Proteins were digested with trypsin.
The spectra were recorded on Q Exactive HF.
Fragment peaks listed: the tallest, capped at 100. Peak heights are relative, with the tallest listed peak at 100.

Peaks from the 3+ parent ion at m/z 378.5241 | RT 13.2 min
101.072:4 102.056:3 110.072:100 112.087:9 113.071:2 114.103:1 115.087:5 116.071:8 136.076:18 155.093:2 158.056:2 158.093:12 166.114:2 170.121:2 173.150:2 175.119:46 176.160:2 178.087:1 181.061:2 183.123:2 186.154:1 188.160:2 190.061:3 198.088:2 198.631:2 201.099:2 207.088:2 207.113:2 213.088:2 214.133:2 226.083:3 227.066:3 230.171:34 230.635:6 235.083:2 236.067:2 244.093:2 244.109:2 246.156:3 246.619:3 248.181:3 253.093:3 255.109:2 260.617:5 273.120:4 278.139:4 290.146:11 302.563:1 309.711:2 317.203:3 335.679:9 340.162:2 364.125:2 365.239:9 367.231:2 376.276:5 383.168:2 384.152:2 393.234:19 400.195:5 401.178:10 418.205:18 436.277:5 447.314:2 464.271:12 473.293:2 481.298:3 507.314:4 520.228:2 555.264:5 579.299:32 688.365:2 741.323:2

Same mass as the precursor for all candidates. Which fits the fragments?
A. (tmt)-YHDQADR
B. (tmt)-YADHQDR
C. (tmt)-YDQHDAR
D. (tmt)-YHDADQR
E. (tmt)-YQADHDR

B: (tmt)-YADHQDR.

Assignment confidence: 99%
Peak identities: 101.072 is imm(Q) | 110.072 is imm(H) | 112.087 is imm(R-NH3) | 136.076 is imm(Y) | 158.093 is y1-NH3 | 175.119 is y1 | 230.171 is cleaved tag | 244.093 is int(QD) | 253.093 is int(DH) | 273.120 is y2-NH3 | 278.139 is y4 2+ | 290.146 is y2 | 365.239 is a1 | 393.234 is b1 | 400.195 is y3-H2O | 401.178 is y3-NH3 | 418.205 is y3 | 436.277 is a2 | 464.271 is b2 | 555.264 is y4 | 579.299 is b3 | 741.323 is y6